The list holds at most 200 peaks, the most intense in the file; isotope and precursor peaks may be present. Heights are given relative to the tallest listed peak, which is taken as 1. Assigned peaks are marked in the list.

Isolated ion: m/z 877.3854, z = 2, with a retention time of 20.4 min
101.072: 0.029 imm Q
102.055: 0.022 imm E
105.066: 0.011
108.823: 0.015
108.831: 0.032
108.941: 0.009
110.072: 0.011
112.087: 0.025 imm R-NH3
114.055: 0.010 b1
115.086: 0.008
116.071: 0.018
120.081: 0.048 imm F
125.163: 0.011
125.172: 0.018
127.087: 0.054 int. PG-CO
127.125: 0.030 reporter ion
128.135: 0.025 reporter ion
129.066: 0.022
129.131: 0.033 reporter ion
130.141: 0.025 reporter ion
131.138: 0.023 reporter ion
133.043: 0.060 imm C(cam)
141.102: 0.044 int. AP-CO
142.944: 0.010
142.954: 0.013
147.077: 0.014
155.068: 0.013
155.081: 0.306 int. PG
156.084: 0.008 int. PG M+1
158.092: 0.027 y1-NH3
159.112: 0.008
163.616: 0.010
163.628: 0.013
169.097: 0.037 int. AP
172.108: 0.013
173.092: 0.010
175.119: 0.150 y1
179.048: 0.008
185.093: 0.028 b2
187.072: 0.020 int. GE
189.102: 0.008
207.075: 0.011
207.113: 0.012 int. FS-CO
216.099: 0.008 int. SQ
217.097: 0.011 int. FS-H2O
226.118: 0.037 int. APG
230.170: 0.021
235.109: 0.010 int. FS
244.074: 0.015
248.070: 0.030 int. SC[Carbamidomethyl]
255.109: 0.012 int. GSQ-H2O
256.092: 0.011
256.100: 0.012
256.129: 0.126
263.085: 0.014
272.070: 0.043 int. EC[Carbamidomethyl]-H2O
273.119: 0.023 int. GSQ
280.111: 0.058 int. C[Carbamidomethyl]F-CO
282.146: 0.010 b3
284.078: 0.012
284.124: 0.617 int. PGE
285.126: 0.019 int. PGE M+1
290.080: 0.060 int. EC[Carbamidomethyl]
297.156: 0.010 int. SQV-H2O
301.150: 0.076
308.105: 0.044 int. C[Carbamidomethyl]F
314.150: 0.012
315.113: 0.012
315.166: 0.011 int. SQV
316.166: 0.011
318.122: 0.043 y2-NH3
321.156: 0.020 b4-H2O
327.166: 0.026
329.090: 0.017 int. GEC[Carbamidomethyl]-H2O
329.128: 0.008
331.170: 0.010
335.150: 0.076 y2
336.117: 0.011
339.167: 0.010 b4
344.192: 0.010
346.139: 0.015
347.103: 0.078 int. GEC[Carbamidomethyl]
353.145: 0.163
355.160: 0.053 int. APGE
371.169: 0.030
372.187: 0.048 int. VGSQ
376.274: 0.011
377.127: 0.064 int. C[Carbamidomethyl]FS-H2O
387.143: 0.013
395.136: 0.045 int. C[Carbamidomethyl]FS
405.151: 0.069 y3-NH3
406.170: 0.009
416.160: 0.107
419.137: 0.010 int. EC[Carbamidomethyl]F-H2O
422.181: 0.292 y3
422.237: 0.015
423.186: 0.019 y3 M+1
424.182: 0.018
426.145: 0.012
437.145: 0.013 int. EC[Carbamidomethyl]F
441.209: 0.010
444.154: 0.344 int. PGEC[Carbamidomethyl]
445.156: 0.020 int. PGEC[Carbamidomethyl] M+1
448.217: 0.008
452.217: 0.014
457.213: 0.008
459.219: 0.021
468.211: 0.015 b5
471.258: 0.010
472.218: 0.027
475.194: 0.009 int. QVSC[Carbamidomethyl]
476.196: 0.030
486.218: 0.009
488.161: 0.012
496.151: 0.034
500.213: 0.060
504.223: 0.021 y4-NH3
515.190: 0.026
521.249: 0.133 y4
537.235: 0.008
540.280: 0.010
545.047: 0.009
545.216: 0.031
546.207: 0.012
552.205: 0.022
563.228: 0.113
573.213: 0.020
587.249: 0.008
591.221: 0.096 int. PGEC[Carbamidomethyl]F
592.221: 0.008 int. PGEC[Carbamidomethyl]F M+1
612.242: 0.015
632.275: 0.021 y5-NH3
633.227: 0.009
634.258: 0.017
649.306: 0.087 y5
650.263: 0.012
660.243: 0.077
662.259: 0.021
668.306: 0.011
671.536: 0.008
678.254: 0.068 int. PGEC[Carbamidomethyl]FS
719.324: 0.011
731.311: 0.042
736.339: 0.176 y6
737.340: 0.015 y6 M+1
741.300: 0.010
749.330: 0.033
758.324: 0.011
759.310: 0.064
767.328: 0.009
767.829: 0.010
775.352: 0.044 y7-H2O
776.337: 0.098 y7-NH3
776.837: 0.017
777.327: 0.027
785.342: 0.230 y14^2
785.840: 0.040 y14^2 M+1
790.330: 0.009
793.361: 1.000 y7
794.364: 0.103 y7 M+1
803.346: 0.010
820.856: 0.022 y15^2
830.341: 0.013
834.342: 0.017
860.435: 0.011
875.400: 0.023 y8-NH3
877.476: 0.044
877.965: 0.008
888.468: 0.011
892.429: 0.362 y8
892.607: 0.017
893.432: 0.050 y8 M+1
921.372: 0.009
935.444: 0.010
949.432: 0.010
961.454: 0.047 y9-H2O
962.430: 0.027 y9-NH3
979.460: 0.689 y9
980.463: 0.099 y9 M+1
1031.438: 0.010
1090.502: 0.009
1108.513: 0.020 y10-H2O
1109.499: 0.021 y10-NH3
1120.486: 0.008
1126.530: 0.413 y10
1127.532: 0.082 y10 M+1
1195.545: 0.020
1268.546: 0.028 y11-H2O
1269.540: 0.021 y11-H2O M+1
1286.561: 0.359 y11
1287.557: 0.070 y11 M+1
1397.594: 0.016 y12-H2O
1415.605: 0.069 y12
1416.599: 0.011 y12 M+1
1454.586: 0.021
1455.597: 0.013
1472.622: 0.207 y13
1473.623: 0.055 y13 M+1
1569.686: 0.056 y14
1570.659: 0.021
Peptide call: [Acetyl]-AAPGEC[Carbamidomethyl]FSVGSQVSC[Carbamidomethyl]R [very high, 99%]
PTMs: acetylation on the N-terminus, carbamidomethylation on C6 and carbamidomethylation on C15; Elemental formula: C71H112N22O26S2; Explained intensity: 78%; Backbone bonds with an ion: 15 of 15; Observed mass: 1752.756 Da; Order taken from the database: none

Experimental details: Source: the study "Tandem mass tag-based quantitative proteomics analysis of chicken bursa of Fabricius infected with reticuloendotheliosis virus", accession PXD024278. The origin of the sample is Gallus gallus. Conditions of this sample: strain: specific-pathogen-free chicken; material: bursa of Fabricius; fraction: 5. Enzyme: trypsin. These are HCD spectra acquired on Q Exactive Plus.